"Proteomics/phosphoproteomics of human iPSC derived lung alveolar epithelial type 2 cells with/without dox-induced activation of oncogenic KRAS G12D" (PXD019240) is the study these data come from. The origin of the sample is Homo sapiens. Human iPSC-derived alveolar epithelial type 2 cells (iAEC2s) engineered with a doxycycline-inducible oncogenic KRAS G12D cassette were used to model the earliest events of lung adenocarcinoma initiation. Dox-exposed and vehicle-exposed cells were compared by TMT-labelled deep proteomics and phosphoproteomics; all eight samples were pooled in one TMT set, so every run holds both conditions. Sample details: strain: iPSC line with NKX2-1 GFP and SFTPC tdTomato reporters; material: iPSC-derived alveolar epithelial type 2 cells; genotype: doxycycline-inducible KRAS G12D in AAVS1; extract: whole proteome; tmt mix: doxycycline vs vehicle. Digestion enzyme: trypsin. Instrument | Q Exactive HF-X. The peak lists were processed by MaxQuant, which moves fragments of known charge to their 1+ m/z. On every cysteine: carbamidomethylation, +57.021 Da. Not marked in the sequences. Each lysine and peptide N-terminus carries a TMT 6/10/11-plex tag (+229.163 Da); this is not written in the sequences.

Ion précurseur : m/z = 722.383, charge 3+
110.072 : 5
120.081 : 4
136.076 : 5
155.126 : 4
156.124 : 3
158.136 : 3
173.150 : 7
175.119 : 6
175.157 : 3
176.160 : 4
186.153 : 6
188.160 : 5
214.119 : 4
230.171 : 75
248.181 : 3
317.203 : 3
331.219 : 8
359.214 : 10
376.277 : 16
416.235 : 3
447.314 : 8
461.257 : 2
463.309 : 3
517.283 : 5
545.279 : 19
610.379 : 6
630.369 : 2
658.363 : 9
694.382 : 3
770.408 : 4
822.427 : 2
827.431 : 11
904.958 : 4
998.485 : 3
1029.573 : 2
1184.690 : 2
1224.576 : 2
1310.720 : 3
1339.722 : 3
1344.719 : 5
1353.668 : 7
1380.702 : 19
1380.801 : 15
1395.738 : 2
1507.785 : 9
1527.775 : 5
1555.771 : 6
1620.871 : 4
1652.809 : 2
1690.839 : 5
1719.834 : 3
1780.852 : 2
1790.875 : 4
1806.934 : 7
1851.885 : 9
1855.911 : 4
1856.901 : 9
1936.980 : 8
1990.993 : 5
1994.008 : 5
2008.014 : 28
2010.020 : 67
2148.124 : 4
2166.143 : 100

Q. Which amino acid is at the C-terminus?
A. K (lysine).

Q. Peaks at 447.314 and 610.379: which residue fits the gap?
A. The two peaks differ by 163.065; this matches tyrosine (Y), residue mass 163.063.

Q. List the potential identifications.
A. EGEIYCKGCYAK (0.99)

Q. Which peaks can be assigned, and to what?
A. [(376.277, "y1"), (447.314, "y2"), (610.379, "y3"), (770.408, "y4"), (827.431, "y5"), (1184.690, "y6"), (1344.719, "y7"), (1507.785, "y8"), (1620.871, "y9"), (1806.934, "y11"), (359.214, "b1"), (416.235, "b2"), (545.279, "b3"), (658.363, "b4"), (1395.738, "b8"), (1555.771, "b9"), (331.219, "a1"), (517.283, "a3"), (630.369, "a4"), (1527.775, "a9"), (136.076, "Y immonium"), (230.171, "whole tag")]